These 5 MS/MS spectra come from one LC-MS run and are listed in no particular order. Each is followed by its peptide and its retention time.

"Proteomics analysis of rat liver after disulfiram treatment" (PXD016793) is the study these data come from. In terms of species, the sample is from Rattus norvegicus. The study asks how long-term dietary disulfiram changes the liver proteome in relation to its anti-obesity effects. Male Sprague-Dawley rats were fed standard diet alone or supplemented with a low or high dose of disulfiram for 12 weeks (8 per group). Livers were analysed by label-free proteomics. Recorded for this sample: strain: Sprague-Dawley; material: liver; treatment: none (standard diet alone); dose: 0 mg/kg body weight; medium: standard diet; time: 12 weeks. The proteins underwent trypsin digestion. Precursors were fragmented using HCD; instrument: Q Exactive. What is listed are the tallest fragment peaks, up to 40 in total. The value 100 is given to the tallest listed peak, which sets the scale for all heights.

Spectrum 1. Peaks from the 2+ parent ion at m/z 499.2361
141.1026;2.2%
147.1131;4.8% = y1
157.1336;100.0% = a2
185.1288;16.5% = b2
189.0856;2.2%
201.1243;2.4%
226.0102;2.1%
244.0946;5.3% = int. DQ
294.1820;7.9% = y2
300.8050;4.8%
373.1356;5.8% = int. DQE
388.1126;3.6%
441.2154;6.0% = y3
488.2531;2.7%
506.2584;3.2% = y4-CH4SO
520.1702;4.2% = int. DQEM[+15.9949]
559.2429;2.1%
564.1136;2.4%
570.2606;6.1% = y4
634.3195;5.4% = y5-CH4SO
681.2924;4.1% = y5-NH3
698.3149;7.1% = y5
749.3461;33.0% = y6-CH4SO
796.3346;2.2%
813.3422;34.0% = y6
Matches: {"AIDQEM[+15.9949]FK": "firm"}
Retention time: 47.0 min

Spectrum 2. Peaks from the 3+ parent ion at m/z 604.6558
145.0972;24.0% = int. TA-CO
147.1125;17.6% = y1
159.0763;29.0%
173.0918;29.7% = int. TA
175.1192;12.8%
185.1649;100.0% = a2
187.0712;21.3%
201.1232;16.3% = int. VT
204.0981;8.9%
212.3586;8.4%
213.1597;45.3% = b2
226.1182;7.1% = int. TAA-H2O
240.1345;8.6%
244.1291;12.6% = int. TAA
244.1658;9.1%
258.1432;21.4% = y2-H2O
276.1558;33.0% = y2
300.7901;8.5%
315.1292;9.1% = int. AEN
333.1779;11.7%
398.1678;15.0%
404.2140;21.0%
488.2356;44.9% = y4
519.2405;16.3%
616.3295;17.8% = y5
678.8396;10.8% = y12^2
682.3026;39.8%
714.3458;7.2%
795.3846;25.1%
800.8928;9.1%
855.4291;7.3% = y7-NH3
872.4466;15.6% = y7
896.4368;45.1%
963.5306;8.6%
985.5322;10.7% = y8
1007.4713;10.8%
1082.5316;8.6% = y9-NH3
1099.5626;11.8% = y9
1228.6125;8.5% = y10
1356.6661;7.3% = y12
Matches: {"IVTAAGAENIQQKPDEK": "firm"}
Retention time: 50.8 min

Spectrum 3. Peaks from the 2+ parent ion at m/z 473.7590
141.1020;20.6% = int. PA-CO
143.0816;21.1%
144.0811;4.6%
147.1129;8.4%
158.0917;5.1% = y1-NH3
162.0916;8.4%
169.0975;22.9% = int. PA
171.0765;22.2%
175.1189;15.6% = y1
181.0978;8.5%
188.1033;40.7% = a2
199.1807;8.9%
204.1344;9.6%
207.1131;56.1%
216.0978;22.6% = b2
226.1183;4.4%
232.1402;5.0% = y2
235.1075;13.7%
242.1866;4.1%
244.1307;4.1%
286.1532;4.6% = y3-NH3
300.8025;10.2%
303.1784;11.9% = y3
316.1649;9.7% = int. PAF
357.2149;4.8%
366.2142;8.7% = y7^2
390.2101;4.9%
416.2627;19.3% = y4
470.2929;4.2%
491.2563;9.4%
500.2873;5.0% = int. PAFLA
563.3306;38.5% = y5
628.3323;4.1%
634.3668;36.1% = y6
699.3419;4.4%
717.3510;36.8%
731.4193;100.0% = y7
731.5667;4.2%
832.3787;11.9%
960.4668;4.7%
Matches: {"NTPAFLAGR": "firm"}
Retention time: 68.8 min

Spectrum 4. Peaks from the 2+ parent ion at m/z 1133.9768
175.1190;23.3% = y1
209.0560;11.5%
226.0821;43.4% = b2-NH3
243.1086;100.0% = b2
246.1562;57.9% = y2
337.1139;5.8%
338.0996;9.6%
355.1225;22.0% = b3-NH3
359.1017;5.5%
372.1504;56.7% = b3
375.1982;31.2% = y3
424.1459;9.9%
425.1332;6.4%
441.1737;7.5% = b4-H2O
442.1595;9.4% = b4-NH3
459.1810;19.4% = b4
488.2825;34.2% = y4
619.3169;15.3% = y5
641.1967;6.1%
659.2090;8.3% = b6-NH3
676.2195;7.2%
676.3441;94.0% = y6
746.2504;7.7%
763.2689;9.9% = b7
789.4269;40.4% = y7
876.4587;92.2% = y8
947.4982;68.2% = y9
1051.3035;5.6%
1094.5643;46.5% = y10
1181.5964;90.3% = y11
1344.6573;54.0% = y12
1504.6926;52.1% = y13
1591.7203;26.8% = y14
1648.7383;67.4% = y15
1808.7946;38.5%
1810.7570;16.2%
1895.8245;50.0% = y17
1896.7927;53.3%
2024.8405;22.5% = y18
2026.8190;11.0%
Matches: {"NQESC[+57.0215]GSC[+57.0215]YSFASLGMLEAR": "firm"}
Retention time: 120.8 min

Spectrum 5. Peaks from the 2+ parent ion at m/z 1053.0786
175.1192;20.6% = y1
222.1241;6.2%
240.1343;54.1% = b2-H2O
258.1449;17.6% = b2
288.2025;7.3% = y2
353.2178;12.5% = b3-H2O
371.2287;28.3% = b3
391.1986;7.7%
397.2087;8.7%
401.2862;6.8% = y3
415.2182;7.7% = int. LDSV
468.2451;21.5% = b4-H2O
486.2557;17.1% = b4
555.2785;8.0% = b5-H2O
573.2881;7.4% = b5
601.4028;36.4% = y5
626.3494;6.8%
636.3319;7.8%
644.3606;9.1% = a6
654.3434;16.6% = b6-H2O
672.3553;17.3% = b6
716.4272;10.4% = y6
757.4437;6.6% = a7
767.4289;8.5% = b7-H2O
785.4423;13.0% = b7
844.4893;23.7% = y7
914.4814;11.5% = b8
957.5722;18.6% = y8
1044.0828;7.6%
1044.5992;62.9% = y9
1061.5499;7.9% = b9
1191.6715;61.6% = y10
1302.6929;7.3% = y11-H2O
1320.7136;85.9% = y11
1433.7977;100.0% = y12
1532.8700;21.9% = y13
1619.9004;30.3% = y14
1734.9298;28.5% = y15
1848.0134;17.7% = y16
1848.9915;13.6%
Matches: {"EKLDSVIEFSIQDSLLIR": "firm"}
Retention time: 135.0 min